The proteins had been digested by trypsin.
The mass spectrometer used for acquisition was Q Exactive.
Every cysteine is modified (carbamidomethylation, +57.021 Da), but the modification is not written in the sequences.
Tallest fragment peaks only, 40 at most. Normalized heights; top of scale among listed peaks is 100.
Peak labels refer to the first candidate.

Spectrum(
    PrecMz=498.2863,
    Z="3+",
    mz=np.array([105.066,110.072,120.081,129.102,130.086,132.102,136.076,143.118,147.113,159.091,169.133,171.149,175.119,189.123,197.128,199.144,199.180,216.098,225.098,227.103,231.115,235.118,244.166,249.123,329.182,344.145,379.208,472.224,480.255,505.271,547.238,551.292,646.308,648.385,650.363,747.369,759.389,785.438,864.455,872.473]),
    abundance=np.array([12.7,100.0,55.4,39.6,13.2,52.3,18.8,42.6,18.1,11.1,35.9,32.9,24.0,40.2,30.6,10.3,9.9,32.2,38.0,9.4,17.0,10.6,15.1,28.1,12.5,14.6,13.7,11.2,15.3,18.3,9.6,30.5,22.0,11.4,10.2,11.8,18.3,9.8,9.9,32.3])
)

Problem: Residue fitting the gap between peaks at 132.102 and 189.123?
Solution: Observed difference: 57.021. Matching residue: glycine (G). Residue mass: 57.021.

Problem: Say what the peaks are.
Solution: imm. H 110.07 | y(1) 132.10 | y(2) 189.12 | b(2) 225.10 | b(3)-H2O 344.15 | b(9)²⁺ 505.27 | b(5) 547.24 | b(6) 646.31 | b(7) 759.39 | b(8) 872.47

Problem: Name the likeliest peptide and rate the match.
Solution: SHHANVLIHPVVGL
Match probability: 99%

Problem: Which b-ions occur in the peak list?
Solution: b2, b5, b6, b7, b8 and b9.